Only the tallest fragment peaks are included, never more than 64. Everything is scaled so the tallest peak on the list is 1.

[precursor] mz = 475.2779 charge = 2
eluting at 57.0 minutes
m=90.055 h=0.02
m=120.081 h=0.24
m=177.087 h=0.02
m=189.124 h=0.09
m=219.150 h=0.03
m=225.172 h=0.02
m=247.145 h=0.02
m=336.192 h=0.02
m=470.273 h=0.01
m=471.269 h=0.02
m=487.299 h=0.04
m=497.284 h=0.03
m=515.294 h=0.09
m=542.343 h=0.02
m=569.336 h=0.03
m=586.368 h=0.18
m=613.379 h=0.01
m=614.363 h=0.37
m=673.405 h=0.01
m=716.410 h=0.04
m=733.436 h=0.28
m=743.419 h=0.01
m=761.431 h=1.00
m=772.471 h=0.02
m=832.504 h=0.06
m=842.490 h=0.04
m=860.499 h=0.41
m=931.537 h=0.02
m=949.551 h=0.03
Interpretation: RLGSTVFVA
Assignment confidence: very high, 99%
Modifications: none
Theoretical neutral mass: 948.5393 Da
Precursor mass error: +2.1 ppm
Backbone bonds with an ion: 4 of 8
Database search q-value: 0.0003
Precursor neutral mass: 948.541 Da
Residues the ladder does not order: R1-T5
Marked peaks:
ion	m/z
b7	761.431
b8	860.499
b6	614.363
a7	733.436
imm(F)	120.081
a6	586.368
b5	515.294
y2	189.124
a8	832.504
b8-H2O	842.490
a5	487.299
precursor	949.551
int(VF-CO)	219.150
b5-H2O	497.284
int(VF)	247.145
y3	336.192
y1	90.055
b7-H2O	743.419

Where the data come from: The sample under study is from Homo sapiens. HLA-I complexes from SK-N-MC/HLA-A*02:01 cells were immunoprecipitated (bb7.2 then w6/32) and acid-eluted. Peptides were fractionated on monolithic C18 RP-HPLC into pools, then analysed label-free on an Orbitrap Fusion. No protease digestion was performed before the peptides were measured. Measured on Orbitrap Fusion.